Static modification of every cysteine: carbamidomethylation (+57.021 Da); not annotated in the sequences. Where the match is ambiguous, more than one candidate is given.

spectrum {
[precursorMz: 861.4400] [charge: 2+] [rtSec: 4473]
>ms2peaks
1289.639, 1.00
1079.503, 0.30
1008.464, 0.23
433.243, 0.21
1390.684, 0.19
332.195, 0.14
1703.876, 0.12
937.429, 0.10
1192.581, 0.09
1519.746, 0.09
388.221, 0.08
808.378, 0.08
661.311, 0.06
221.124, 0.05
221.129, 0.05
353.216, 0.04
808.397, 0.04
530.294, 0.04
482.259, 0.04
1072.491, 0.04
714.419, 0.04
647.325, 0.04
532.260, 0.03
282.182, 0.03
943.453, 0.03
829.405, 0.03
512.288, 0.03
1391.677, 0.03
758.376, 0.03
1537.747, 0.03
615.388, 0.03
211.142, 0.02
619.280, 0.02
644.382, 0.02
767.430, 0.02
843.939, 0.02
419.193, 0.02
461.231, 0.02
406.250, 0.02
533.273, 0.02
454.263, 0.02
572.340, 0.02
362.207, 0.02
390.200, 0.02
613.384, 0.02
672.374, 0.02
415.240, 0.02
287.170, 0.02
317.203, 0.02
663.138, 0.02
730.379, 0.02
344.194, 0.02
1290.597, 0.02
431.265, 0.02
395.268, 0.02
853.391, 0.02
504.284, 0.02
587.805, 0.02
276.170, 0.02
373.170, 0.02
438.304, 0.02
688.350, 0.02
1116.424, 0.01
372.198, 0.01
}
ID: AIFTPIAAEFEANEAK (0.99)
Modified residues: none
Molecular formula: C79H120N18O25
Calculated monoisotopic mass: 1720.8672 Da
Precursor error: -1.0 ppm
Explained intensity: 73%
Bond coverage: 10 of 15
Annotation: y4 = 461.231, y6 = 661.311, y7 = 808.378, y8 = 937.429, y9 = 1008.464, y10 = 1079.503, y11 = 1192.581, y12 = 1289.639, y13 = 1390.684, y14 = 1537.747, b3 = 332.195, b4 = 433.243, b5 = 530.294, b7 = 714.419, y14-H2O = 1519.746, b4-H2O = 415.240, b5-H2O = 512.288, internal PI = 211.142, internal PIA = 282.182, internal IFT-H2O = 344.194, internal PIAA = 353.216, internal IFT = 362.207, internal AAEF = 419.193, internal PIAAE = 482.259, y13 iso1 = 1391.677

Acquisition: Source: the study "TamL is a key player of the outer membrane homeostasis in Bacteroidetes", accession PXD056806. The material is from Flavobacterium johnsoniae. Sample conditions: medium: CYE medium. Protease used: trypsin. Analysis was carried out on timsTOF Pro.